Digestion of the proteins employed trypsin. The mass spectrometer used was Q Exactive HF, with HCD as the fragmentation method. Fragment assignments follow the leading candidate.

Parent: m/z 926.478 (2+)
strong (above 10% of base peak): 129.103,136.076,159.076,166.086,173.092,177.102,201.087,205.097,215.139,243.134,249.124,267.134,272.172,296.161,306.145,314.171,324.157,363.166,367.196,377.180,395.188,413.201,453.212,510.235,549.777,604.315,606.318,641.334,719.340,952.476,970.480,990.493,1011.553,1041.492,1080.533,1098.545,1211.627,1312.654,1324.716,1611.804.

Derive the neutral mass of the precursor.
First m/z − 1.00728, then × 2: 1850.941 Da.

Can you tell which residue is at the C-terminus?
Phenylalanine, symbol F.

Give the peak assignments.
y1 +F 166.086; y2 +T 267.134; y3 +G 324.157; y6 +IGF 641.334; b2 +EA 201.087; b3 +L 314.171; b9 970.480; b10 +Q 1098.545; b10^2 549.777; b11 +L 1211.627; b11^2 606.318; b12 +I 1324.716; y2-H2O 249.124; y3-H2O 306.145; y4-H2O 453.212; y5-H2O 510.235; y11-NH3^2 604.315; b3-H2O 296.161; b4-H2O 367.196; b9-H2O 952.476; b10-H2O 1080.533; a2 173.092; int(GT) 159.076; int(GF-CO) 177.102; int(GF) 205.097; int(GFGT) 363.166

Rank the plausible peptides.
EALAENDKVQLIGFGTF
Posterior probability: 99%

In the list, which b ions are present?
b2, b3, b9, b10, b11 and b12.

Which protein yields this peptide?
DNA-binding protein, HU family (PBR_2891, D8DT29), residues 37 to 53.

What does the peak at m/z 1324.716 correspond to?
The ion b12 accounts for m/z 1324.716: the first 12 residues (EALAENDKVQLI), charge 1+.